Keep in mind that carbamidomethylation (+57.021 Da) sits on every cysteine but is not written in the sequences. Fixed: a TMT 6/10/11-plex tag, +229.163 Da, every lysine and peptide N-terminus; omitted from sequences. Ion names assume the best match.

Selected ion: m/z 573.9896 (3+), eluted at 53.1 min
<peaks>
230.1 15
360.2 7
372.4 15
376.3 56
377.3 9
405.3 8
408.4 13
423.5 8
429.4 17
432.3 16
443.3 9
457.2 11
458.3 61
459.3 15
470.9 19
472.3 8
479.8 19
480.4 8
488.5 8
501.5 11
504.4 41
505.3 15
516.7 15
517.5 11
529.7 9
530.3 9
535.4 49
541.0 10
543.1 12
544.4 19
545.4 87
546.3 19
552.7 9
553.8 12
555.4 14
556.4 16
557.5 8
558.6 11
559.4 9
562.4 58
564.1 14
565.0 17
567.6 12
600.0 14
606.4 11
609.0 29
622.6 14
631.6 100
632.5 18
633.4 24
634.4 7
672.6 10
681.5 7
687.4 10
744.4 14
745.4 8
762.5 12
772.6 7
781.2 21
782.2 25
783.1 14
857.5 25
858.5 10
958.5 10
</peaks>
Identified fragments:
m/z 376.3: y_1 +K
m/z 504.4: y_2 +Q
m/z 633.4: y_3 +E
m/z 762.5: y_4 +E
m/z 517.5: y_7²⁺ +GLT
m/z 687.4: b_5
m/z 744.4: b_6 +G
m/z 857.5: b_7 +L
m/z 429.4: b_7²⁺
m/z 958.5: b_8 +T
m/z 609.0: b_10²⁺ +EE
m/z 535.4: b_9-H2O²⁺
m/z 479.8: b_8²⁺ or y_6-H2O²⁺
m/z 377.3: y_1 iso1
m/z 505.3: y_2 iso1
m/z 634.4: y_3 iso1
m/z 745.4: b_6 iso1
m/z 858.5: b_7 iso1
What it could be:
1) TVEGAGLTEEQK, 0.99
Modified residues: only the fixed ones; Elemental formula: C68[13C]8H128N16[15N]2O26; Error: +0.8 ppm; Share of listed intensity explained: 31%; Source protein: Protein-glutamine gamma-glutamyltransferase 2 (TGM2, P21980); Taxon: Homo sapiens; Measured neutral mass: 1718.947 Da; Termini: one end was not made by the enzyme

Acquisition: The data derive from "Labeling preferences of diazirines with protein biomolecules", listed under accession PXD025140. The origin of the sample is Homo sapiens. Conditions of this sample: strain: SK-N-SH; material: cells; extract: streptavidin enrichment of probe-labelled proteins, tryptic peptides; fraction: fraction 2. Enzymatic digestion was performed using trypsin. Fragmentation: CID; instrument: Orbitrap Fusion. Fragment m/z values are accurate only to about 0.5.